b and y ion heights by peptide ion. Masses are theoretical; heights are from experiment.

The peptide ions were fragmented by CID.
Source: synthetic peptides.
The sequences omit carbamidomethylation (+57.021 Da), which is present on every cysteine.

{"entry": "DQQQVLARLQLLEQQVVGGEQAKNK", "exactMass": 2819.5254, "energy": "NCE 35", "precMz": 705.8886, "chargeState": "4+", "moz": [239.801, 244.093, 258.808, 261.156, 277.815, 343.861, 359.198, 372.151, 386.547, 387.709, 389.251, 416.220, 429.233, 460.288, 470.254, 472.248, 500.210, 509.942, 515.288, 526.796, 547.637, 579.317, 588.346, 590.825, 599.278, 628.018, 643.347, 647.367, 680.052, 707.868, 712.362, 717.389, 741.425, 764.410, 768.431, 774.410, 774.448, 783.400, 820.952, 831.432, 832.460, 854.133, 859.821, 884.981, 892.147, 896.489, 902.507, 930.500, 939.501, 941.523, 995.558, 1019.574, 1029.569, 1052.579, 1052.585, 1111.634, 1117.100, 1157.627, 1161.169, 1180.643, 1216.648, 1280.696, 1285.686, 1293.727, 1406.811, 1414.729], "abundance": [2, 5, 1, 1, 1, 1, 1, 3, 1, 1, 1, 1, 1, 1, 7, 1, 4, 1, 1, 4, 1, 1, 2, 11, 9, 1, 5, 14, 30, 1, 1, 1, 60, 28, 4, 44, 44, 6, 30, 7, 4, 24, 100, 14, 2, 2, 2, 5, 2, 9, 1, 1, 1, 1, 1, 1, 1, 1, 1, 1, 1, 1, 1, 1, 1, 1], "annotation": ["y6^3+", "b2", "y7^3+", "y2", "y8^3+", "y10^3+", "y6^2+", "b3", "y11^3+", "y7^2+", "y3", "y8^2+", "y12^3+", "y4", "b8^2+", "y13^3+", "b4", "y14^3+", "y10^2+", "b9^2+", "y15^3+", "y11^2+", "y5", "b10^2+", "b5", "y17^3+", "y12^2+", "b11^2+", "y18^3+", "y13^2+", "b6", "y6", "y20^3+", "y14^2+", "b13^2+", "y7", "y21^3+", "b7", "y15^2+", "y8", "b14^2+", "b23^3+", "y23^3+", "y16^2+", "b24^3+", "b15^2+", "y24^3+", "y9", "b8", "y17^2+", "b17^2+", "y18^2+", "y10", "b19^2+", "b9", "y20^2+", "b20^2+", "y11", "y21^2+", "b10", "b22^2+", "b23^2+", "y12", "b11", "b12", "y13"]}

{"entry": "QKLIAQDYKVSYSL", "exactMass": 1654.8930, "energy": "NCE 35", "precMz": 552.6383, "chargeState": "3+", "moz": [219.134, 242.168, 257.161, 277.687, 341.716, 370.245, 382.197, 399.229, 430.232, 469.229, 480.761, 483.329, 487.745, 544.809, 568.298, 587.293, 594.343, 637.859, 682.425, 696.393, 700.377, 719.390, 762.906, 764.424, 797.452, 859.456, 960.515, 974.483, 1088.610, 1102.542, 1173.579, 1187.678, 1274.710, 1286.663], "abundance": [10, 1, 1, 1, 3, 1, 4, 4, 3, 4, 4, 2, 8, 5, 2, 3, 6, 7, 6, 7, 3, 42, 100, 38, 2, 6, 1, 8, 1, 1, 1, 1, 1, 1], "annotation": ["y2", "b4^2+", "b2", "b5^2+", "b6^2+", "b3", "y3", "b7^2+", "y7^2+", "y4", "b8^2+", "b4", "y8^2+", "b9^2+", "y5", "y10^2+", "b10^2+", "b11^2+", "b6", "y6", "y12^2+", "b12^2+", "b13^2+", "y13^2+", "b7", "y7", "b8", "y8", "b9", "y9", "y10", "b10", "b11", "y11"]}

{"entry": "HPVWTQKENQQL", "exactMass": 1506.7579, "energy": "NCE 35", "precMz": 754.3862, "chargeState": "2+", "moz": [235.119, 260.160, 334.187, 380.203, 388.219, 439.238, 444.233, 502.262, 520.267, 587.796, 621.314, 624.810, 631.305, 637.330, 685.857, 688.839, 749.373, 759.400, 887.458, 988.506, 1006.510, 1120.553, 1174.585, 1248.612, 1273.654, 1370.706], "abundance": [50, 8, 15, 2, 4, 11, 8, 6, 33, 5, 20, 18, 7, 24, 93, 100, 7, 6, 15, 53, 11, 22, 71, 19, 94, 8], "annotation": ["b2", "y2", "b3", "y6^2+", "y3", "b7^2+", "y7^2+", "y4", "b4", "y9^2+", "b5", "b10^2+", "y5", "y10^2+", "y11^2+", "b11^2+", "b6", "y6", "y7", "y8", "b8", "b9", "y9", "b10", "y10", "y11"]}